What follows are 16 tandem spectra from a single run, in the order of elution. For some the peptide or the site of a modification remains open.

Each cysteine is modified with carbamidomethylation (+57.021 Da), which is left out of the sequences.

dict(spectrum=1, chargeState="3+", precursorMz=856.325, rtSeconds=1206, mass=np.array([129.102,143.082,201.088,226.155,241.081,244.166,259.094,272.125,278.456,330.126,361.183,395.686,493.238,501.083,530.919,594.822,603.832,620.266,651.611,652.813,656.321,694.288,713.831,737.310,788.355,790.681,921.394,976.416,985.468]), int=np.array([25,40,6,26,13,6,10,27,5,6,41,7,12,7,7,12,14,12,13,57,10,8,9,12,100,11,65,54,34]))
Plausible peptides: not identified

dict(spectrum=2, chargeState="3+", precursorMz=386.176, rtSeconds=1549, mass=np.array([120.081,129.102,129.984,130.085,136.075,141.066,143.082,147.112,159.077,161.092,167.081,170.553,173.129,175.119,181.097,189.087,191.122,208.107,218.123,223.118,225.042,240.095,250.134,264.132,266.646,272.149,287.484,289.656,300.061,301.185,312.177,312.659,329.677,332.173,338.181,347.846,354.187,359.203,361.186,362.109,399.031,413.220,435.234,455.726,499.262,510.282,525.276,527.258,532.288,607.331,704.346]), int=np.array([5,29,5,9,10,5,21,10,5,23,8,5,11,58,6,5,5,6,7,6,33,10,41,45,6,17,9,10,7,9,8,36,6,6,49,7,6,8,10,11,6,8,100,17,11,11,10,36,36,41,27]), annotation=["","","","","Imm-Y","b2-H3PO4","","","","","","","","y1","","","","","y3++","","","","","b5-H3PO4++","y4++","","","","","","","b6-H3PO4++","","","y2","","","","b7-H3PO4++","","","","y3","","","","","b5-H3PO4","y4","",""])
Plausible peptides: {"S[Phospho]ATREPPYR": "leaning, 75%", "SAT[Phospho]REPPYR": "doubtful, 20%"}
The fragments leave the site open.
From protein: Matrin-3 (MATR3, P43243)
Organism: Homo sapiens

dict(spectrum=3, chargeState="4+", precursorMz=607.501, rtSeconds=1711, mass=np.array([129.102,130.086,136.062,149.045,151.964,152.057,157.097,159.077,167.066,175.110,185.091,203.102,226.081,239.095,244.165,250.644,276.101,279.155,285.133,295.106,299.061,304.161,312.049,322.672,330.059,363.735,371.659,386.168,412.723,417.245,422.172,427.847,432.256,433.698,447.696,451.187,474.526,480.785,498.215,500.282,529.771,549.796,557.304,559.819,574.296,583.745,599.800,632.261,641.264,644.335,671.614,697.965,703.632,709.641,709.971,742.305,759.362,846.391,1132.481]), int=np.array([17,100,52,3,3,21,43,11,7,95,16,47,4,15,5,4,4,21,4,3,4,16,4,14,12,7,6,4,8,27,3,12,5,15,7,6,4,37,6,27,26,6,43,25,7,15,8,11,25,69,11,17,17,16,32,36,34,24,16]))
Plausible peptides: none found

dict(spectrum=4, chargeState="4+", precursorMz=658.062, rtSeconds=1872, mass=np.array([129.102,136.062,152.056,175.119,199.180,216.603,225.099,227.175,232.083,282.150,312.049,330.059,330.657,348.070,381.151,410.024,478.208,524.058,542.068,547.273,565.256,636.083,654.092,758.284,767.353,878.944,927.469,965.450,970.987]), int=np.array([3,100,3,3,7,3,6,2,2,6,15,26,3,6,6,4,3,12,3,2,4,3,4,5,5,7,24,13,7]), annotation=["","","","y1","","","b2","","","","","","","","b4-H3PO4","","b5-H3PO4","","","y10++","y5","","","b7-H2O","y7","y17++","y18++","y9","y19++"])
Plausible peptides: {"HSSS[Phospho]PLSPGGPTHLTKPTTTSSSER": "leaning, 70%", "HSS[Phospho]SPLSPGGPTHLTKPTTTSSSER": "doubtful, 20%"}
The fragments leave the site open.
From protein: Nuclear receptor corepressor 2 (NCOR2, Q9Y618)
Organism: Homo sapiens

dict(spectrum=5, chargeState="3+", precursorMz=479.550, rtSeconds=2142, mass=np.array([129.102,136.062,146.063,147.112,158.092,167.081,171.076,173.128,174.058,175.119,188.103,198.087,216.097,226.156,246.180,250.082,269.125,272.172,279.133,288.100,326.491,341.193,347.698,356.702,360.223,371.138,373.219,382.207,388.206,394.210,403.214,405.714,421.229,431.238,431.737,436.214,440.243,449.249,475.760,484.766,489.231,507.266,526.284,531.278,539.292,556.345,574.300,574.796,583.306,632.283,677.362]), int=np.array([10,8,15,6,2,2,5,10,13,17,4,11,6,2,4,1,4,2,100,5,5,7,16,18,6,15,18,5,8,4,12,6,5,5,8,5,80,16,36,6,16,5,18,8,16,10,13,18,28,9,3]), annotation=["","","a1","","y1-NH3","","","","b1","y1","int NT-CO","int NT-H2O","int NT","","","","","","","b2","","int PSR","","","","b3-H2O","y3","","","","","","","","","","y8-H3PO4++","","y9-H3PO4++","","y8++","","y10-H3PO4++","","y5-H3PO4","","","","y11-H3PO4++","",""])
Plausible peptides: {"[Acetyl]-MNTAPSRPS[Phospho]PTR": "fairly confident, 95%"}
Calculated mass: 1435.6279 Da
From protein: Nuclear receptor coactivator 5 (NCOA5, Q9HCD5)
Organism: Homo sapiens

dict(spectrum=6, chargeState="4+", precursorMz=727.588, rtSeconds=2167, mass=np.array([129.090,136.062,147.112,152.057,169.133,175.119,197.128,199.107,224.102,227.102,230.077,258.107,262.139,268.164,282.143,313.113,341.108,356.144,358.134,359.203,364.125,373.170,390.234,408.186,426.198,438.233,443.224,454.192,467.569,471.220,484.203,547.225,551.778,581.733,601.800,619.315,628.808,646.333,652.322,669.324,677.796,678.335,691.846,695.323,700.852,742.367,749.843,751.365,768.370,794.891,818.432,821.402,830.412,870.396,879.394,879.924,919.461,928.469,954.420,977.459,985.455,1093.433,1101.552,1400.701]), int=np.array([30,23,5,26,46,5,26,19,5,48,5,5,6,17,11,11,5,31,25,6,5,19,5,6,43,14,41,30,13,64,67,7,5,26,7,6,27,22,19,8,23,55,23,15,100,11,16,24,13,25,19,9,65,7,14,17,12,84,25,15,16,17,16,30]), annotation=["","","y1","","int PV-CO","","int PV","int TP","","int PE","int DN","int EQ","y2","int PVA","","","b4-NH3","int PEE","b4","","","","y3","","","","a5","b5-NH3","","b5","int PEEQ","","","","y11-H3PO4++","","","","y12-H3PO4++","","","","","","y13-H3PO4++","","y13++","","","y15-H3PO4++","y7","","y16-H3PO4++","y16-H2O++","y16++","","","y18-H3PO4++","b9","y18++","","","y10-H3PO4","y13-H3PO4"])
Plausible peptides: {"AGDNIPEEQPVASTPTTVS[Phospho]DGENKKDK": "leaning, 75%", "AGDNIPEEQPVASTPTT[Phospho]VSDGENKKDK": "doubtful, 20%"}
The fragments leave the site open.
From protein: Thioredoxin-related transmembrane protein 2 (TMX2, Q9Y320)
Organism: Homo sapiens

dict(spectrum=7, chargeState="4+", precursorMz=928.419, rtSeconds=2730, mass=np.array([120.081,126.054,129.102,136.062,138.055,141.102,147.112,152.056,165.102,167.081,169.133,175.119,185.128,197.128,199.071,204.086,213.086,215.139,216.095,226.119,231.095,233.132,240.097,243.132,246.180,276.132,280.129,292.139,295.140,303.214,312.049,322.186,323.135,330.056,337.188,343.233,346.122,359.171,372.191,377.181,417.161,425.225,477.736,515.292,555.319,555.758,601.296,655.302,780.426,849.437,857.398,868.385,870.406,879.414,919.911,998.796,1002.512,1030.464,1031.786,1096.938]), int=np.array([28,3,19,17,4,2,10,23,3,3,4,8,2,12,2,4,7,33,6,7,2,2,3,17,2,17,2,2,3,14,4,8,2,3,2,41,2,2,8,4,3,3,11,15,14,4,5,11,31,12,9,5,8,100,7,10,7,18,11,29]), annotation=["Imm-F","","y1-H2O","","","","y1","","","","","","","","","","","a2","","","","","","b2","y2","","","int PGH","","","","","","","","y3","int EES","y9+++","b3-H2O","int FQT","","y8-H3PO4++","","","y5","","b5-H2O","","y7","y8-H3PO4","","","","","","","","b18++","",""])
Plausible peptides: {"ELFQTPGHTEESMTDDKITEVSCKS[Phospho]PQPDPVK": "fairly confident, 90%"}
Calculated mass: 3709.6529 Da
From protein: Proliferation marker protein Ki-67 (MKI67, P46013)
Organism: Homo sapiens

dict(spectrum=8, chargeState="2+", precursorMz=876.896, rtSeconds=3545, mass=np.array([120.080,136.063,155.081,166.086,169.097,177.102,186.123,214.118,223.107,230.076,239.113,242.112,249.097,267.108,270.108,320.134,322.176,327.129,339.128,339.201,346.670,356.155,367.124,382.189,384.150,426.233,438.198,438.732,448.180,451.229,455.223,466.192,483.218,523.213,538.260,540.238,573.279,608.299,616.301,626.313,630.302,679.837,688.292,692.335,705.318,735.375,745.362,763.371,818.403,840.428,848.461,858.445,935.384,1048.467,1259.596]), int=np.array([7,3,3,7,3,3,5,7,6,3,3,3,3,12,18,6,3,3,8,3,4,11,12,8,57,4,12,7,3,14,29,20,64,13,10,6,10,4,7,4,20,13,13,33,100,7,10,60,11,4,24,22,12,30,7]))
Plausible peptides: not identified

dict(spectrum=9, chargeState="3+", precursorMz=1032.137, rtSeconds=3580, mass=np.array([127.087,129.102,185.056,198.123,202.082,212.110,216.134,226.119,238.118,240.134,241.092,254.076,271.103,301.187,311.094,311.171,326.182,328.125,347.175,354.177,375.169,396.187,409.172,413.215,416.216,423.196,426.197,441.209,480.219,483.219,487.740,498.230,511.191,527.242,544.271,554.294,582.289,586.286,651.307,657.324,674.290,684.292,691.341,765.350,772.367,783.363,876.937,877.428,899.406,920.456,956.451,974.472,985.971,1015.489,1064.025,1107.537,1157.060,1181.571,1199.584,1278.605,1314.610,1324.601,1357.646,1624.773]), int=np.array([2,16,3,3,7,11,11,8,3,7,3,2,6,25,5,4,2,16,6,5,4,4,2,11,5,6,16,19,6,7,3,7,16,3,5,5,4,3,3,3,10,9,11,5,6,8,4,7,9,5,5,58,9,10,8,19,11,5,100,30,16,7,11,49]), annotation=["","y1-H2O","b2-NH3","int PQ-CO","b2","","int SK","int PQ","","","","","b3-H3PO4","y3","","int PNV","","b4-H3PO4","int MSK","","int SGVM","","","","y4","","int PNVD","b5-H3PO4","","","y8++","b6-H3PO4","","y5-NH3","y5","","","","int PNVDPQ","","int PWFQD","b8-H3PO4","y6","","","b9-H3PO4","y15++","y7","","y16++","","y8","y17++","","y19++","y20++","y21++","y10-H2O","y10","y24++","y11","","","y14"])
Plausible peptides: {"SNS[Phospho]GLGGEVSGVMSKPNVDPQPWFQDGPK": "confident, 98%"}
Calculated mass: 3093.3903 Da
From protein: LIM domain-containing protein 1 (LIMD1, Q9UGP4)
Organism: Homo sapiens

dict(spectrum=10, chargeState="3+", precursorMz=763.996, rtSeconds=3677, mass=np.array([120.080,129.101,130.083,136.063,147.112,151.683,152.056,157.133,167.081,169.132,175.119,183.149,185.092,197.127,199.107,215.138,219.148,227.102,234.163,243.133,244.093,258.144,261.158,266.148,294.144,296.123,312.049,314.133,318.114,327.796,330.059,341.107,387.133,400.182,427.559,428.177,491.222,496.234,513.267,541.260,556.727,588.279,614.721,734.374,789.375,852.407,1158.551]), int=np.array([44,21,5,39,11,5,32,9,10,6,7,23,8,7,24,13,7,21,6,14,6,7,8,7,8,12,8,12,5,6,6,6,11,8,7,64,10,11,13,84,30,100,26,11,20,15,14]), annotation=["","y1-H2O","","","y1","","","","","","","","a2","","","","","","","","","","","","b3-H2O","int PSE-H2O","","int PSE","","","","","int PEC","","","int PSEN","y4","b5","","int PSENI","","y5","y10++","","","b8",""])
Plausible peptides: {"[Gln->pyro-Glu]-QTVPSENIPLPECSS[Phospho]PPSCK": "leaning, 65%", "[Gln->pyro-Glu]-QTVPSENIPLPECS[Phospho]SPPSCK": "doubtful, 25%"}
The fragments leave the site open.
From protein: BRCA1-associated RING domain protein 1 (BARD1, Q99728)
Organism: Homo sapiens

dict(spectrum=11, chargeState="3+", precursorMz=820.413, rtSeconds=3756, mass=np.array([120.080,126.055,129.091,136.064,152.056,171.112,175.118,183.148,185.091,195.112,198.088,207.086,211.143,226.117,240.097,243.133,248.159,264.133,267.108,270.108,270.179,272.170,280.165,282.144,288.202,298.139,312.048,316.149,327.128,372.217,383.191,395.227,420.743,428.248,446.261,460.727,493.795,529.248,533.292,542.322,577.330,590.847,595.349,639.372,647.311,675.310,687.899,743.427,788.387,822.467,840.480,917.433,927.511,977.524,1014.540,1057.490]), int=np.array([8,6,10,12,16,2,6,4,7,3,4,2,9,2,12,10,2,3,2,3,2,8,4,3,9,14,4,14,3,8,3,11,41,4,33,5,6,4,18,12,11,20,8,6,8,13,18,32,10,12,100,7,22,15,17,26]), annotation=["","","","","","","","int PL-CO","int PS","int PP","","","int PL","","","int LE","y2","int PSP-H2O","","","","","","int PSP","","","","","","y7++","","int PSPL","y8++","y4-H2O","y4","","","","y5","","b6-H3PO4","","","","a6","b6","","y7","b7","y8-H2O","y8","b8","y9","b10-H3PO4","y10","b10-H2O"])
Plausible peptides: {"T[Phospho]PSPLVLEGTIEQSSPPLSPTTK": "tentative, 55%", "TPS[Phospho]PLVLEGTIEQSSPPLSPTTK": "tentative, 40%"}
The fragments leave the site open.
From protein: Lymphocyte-specific protein 1 (LSP1, P33241)
Organism: Homo sapiens

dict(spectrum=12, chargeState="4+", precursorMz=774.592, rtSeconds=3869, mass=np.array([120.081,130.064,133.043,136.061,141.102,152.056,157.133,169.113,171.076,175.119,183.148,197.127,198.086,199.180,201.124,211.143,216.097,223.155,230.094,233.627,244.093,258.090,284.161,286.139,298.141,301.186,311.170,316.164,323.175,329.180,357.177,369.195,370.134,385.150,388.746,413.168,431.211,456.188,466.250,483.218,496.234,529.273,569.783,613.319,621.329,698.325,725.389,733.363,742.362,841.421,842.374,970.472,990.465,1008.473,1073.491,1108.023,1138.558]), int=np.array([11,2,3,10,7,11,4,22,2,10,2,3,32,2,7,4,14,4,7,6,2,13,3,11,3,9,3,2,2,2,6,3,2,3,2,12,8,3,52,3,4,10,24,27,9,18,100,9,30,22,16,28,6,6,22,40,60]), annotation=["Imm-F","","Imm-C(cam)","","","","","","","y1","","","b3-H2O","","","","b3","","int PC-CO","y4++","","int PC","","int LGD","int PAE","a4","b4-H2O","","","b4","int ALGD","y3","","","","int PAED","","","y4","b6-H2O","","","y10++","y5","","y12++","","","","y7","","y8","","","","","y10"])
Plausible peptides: {"GSALGDLAPS[Phospho]RPPSFS[Phospho]PCPAEDLFPGHR": "tentative, 45%", "GSALGDLAPSRPPS[Phospho]FS[Phospho]PCPAEDLFPGHR": "doubtful, 30%", "GSALGDLAPS[Phospho]RPPS[Phospho]FSPCPAEDLFPGHR": "doubtful, 10%"}
The fragments leave the site open.
From protein: Leucine-rich repeat and calponin homology domain-containing protein 4 (LRCH4, O75427)
Organism: Homo sapiens

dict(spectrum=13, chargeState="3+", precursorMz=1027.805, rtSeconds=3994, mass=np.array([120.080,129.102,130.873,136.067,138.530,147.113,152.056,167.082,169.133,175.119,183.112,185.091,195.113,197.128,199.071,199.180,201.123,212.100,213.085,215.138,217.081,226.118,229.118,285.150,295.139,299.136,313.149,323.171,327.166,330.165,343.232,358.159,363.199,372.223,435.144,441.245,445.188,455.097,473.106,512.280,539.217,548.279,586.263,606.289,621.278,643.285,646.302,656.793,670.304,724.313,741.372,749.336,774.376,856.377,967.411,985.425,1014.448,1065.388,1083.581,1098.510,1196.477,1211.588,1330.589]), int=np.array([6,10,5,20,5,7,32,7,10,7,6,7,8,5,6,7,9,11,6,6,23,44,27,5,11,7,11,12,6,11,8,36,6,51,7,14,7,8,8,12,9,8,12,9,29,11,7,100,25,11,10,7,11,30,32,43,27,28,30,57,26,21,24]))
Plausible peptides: unidentified

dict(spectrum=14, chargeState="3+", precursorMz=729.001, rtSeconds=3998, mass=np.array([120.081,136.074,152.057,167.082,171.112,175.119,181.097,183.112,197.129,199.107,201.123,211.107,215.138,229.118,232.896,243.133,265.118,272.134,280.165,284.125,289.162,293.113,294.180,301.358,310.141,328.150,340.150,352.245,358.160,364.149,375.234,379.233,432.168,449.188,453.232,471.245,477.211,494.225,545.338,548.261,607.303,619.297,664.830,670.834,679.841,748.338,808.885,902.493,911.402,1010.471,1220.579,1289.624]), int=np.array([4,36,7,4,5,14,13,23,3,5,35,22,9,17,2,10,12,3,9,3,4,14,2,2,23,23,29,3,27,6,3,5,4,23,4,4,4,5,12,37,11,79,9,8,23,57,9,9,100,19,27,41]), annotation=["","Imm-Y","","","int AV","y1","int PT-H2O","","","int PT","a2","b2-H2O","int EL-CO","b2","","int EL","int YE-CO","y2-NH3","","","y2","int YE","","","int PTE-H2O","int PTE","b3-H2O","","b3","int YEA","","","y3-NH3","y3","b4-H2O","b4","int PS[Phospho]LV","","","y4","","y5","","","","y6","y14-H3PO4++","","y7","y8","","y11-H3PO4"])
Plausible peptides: {"EVELPTEPS[Phospho]LVYEAVCNR": "fairly confident, 90%", "EVELPT[Phospho]EPSLVYEAVCNR": "doubtful, 5%"}
The fragments leave the site open.
Calculated mass: 2183.9810 Da
From protein: Receptor-interacting serine/threonine-protein kinase 3 (RIPK3, Q9Y572)
Organism: Homo sapiens

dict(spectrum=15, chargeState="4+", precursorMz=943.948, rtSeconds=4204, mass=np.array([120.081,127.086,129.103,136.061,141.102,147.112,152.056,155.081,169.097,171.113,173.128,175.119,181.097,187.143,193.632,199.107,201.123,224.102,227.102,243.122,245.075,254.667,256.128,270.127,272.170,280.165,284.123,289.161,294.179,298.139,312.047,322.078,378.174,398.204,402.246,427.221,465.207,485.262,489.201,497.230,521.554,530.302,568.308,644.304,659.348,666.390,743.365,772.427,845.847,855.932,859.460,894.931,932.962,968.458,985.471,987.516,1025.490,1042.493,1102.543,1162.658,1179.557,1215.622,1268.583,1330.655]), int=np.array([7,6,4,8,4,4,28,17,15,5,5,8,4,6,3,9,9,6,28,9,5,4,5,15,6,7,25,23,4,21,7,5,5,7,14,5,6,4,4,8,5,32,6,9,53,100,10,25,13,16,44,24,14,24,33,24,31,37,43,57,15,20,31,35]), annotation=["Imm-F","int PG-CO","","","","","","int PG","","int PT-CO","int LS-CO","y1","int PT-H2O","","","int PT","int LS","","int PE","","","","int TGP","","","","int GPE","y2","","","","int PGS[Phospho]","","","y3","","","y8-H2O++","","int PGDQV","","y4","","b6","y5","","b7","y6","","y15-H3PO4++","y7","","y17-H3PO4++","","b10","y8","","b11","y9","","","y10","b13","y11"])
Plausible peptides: {"FPGDQVVNGAGPELSTGPSPGS[Phospho]PTLDIDQSIEQLNR": "fairly confident, 85%", "FPGDQVVNGAGPELSTGPSPGSPT[Phospho]LDIDQSIEQLNR": "doubtful, 10%"}
The fragments leave the site open.
Calculated mass: 3771.7629 Da
From protein: Tensin-3 (TNS3, Q68CZ2)
Organism: Homo sapiens

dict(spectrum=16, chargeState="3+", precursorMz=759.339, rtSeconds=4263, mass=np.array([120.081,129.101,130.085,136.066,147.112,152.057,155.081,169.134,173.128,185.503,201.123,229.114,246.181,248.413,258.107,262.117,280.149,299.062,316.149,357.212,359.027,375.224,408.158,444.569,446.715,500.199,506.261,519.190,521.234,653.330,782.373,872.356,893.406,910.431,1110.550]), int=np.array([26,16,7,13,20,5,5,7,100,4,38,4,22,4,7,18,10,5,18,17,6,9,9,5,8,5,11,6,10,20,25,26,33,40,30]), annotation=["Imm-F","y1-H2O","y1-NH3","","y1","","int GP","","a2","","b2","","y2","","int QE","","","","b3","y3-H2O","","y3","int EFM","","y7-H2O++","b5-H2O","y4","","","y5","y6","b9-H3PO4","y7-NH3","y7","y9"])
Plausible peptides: {"SLDSDLS[Phospho]DGPVTVQEFMEVK": "tentative, 60%", "SLDS[Phospho]DLSDGPVTVQEFMEVK": "doubtful, 35%"}
The fragments leave the site open.
From protein: ARF GTPase-activating protein GIT2 (GIT2, Q14161)
Organism: Homo sapiens

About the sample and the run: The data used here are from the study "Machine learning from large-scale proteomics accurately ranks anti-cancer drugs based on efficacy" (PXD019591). Species sampled: Homo sapiens. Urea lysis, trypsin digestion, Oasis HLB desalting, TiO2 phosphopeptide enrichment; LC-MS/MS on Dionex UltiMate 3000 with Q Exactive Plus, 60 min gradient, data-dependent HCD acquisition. Sample conditions: material: cancer cell line. Digested with trypsin. The spectra were recorded on Q Exactive Plus.